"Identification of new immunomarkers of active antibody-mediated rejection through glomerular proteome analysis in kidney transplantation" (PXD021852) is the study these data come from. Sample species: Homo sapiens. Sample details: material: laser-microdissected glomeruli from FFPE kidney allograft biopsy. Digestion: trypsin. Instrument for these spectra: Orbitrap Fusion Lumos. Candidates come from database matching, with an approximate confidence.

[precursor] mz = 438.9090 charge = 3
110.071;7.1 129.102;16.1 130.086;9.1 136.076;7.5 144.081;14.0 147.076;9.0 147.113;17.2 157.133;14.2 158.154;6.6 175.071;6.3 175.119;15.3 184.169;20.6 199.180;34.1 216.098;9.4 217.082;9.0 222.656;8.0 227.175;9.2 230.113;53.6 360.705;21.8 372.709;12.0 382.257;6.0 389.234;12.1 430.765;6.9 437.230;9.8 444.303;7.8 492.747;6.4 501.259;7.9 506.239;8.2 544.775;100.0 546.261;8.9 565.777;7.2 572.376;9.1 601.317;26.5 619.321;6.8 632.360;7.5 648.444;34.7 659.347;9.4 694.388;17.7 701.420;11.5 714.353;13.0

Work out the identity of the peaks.
175.119 y1 +R
444.303 y3 +LR
222.656 y3^2+
372.709 y7^2+
437.230 y8^2+ +E
501.259 y9^2+ +Q
544.775 y10^2+ +S
601.317 y11^2+ +L
227.175 b2 +LL
492.747 y9-17^2+
199.180 a2

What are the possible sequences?
LLSQEAGGDLRR
ID confidence: almost certain
Could also be: none in contention

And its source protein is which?
Integrin alpha-3 (ITGA3, P26006), residues 283 to 294.